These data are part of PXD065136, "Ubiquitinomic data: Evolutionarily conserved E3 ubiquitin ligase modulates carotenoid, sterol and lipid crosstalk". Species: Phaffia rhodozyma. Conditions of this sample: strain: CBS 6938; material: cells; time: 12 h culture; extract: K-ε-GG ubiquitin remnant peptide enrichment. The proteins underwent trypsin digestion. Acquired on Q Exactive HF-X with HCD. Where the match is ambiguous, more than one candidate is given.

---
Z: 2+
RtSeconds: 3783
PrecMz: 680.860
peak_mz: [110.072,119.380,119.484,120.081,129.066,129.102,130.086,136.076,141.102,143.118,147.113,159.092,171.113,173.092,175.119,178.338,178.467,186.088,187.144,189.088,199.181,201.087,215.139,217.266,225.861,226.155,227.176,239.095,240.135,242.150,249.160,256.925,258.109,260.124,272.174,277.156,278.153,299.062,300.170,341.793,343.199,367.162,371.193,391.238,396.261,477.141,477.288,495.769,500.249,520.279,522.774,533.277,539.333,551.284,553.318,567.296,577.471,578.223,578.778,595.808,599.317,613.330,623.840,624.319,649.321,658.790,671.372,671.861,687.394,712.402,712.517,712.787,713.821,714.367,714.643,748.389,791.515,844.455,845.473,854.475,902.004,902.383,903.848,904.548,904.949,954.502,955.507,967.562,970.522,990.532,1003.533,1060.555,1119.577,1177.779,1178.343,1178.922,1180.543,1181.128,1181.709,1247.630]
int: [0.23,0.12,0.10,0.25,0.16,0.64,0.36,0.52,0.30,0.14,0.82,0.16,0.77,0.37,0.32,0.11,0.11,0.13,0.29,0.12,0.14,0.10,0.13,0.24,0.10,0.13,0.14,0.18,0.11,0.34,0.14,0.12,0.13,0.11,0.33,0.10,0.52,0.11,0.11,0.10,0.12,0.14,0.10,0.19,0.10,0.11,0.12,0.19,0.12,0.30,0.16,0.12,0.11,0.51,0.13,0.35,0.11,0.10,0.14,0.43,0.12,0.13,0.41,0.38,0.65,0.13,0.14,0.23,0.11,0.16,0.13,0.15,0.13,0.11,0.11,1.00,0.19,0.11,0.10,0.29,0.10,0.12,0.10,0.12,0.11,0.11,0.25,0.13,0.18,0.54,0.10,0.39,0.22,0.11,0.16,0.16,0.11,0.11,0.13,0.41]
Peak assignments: 147.113 -> y1, 278.153 -> y2, 391.238 -> y3, 520.279 -> y4, 649.321 -> y5, 748.389 -> y6, 990.532 -> y7, 495.769 -> y7^2+, 1119.577 -> y8, 595.808 -> y9^2+, 1247.630 -> y10, 624.319 -> y10^2+, 171.113 -> b2, 242.150 -> b3, 371.193 -> b4, 613.330 -> b5, 712.402 -> b6, 129.102 -> y1-H2O, 130.086 -> y1-NH3, 551.284 -> y8-H2O^2+, 533.277 -> b9-H2O^2+, 143.118 -> a2, 343.199 -> a4, 671.861 -> p-H2O^2+, 258.109 -> internal GAE, 500.249 -> internal GAEK(+114.04)
Leading candidate: IGAEK(+114.04)VEELMK
Estimated confidence: secure, 99%
Chemical formula: C58H101N15O20S
Cleavages seen: 10 of 10
From protein: Elongation factor Tu (A0A0F7SMP1)
Position in protein: 256-266
Species: Phaffia rhodozyma
Precursor neutral mass: 1359.705 Da